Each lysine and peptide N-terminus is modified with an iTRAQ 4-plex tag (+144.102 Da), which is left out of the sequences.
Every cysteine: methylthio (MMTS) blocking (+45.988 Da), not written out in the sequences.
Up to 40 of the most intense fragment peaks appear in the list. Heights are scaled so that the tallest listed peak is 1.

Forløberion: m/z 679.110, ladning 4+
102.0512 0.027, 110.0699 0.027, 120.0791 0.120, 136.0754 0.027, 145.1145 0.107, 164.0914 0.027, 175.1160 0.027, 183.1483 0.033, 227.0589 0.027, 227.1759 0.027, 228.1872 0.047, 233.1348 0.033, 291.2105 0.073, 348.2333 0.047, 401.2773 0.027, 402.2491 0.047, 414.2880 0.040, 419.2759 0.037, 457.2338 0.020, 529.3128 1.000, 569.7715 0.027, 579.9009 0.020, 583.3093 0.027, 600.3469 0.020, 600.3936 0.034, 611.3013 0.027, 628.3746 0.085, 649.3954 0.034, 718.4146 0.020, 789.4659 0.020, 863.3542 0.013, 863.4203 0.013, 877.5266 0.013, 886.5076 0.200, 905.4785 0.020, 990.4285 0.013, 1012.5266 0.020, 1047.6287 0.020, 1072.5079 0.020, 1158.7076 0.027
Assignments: 291.2105 [y1 +K], 419.2759 [y2 +Q], 789.4659 [y6], 886.5076 [y7 +P], 1158.7076 [y8 +K], 905.4785 [y13++], 414.2880 [b3 +VGL], 529.3128 [b4 +D], 628.3746 [b5 +V], 402.2491 [y2-NH3], 583.3093 [int. YM[Oxidation]K], 120.0791 [immonium F], 136.0754 [immonium Y]
Leading candidate: VGLDVFEDEPYM[Oxidation]KPGLAEQK, 90%
Mods: oxidation on M12 | Molecular formula: C114[13C]9H193N26[15N]3O37S | Backbone bonds with an ion: 9 of 19 | Source protein: D-isomer specific 2-hydroxyacid dehydrogenase, NAD-binding protein (COLO4_17344, A0A1R3JD42) | Residues: 269-288 | Organism: Corchorus olitorius | Residues the ladder does not order: V1-L3, F6-E7, D8-M12, G15-E18

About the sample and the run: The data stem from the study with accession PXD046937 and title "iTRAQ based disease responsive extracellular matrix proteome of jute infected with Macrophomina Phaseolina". The sample was obtained from Corchorus olitorius. Experimental condition: run type: fraction series; material: seedling extracellular matrix; extract: CaCl2-extracted cell wall proteins; itraq mix: uninfected control (114), Macrophomina phaseolina infected 24 h (115), 48 h (116), 96 h (117); fraction: SCX fraction 4. Protease for the digest: trypsin. The measurements were made on TripleTOF 6600.